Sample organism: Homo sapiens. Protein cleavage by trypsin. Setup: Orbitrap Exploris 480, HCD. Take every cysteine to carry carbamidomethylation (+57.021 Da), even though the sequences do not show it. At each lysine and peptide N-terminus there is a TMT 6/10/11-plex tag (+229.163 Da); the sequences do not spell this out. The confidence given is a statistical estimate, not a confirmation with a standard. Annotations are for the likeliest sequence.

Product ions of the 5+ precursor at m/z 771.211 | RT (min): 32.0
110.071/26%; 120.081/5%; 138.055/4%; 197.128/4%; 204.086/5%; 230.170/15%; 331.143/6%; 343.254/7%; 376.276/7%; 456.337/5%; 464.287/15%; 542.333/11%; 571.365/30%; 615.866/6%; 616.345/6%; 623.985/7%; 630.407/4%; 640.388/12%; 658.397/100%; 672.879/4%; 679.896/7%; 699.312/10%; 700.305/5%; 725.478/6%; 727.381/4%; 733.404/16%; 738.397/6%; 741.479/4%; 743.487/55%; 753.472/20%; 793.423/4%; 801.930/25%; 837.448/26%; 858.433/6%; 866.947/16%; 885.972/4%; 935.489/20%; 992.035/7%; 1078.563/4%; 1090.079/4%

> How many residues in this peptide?
Its length is 28 residues.

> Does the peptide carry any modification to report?
Yes (deamidation on N24).

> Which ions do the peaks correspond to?
376.276 is y1 +K, 733.404 is y4 +NNE, 672.879 is y10 2+, 738.397 is y11 2+ +M, 866.947 is y13 2+ +QE, 623.985 is y14 3+ +H, 1090.079 is y17 2+ +PVI, 464.287 is b4 2+, 542.333 is b6 2+ +GV, 615.866 is b7 2+ +F, 679.896 is b8 2+ +Q, 801.930 is b10 2+ +ED, 837.448 is b11 2+ +A, 885.972 is b12 2+ +P, 1078.563 is b25 3+, 858.433 is y13-NH3 2+, 793.423 is b10-NH3 2+, 197.128 is internal PV, 110.071 is imm. H, 120.081 is imm. F, 230.170 is whole tag

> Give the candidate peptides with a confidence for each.
* QKPDGVFQEDAPVIHQEMIGGLRN[+0.9840]NNEK: high, 85%
* QKPDGVFQEDAPVIHQEMIGGLRNN[+0.9840]NEK: very low, 10%
The site of the modification is ambiguous.